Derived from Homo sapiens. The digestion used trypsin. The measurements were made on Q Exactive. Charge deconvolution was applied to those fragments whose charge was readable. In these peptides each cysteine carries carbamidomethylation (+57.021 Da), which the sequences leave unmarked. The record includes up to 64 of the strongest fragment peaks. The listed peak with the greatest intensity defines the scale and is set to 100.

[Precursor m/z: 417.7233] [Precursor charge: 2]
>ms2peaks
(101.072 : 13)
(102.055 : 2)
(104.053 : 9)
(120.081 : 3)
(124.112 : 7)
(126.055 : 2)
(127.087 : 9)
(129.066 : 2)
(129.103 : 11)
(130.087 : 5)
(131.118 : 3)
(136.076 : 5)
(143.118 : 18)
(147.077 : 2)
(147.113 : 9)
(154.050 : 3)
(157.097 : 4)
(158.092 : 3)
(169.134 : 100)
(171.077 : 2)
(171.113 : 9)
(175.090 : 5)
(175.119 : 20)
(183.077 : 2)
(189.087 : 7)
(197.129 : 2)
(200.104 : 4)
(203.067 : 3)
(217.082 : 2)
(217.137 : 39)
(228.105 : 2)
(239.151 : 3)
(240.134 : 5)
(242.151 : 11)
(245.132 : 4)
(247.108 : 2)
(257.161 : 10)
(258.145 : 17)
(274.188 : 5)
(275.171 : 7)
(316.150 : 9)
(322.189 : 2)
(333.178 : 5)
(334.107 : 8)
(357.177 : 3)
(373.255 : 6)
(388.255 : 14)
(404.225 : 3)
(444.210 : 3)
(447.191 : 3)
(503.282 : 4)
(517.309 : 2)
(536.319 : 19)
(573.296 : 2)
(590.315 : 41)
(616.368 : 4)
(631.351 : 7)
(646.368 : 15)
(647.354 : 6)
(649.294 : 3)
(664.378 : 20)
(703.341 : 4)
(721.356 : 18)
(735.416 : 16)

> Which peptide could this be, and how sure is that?
LMSDLQK
ID confidence: 99%

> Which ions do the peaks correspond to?
101.072 is Imm-Q; 104.053 is Imm-M; 129.103 is y1-H2O+; 130.087 is y1-NH3+; 147.113 is y1+; 217.137 is a2+; 245.132 is b2+; 257.161 is y2-H2O+; 258.145 is y2-NH3+; 275.171 is y2+; 316.150 is int. SDL; 334.107 is int. MSD; 357.177 is int. DLQ; 388.255 is y3+; 444.210 is int. SDLQ; 447.191 is b4+; 503.282 is y4+; 590.315 is y5+; 703.341 is y6-H2O+; 721.356 is y6+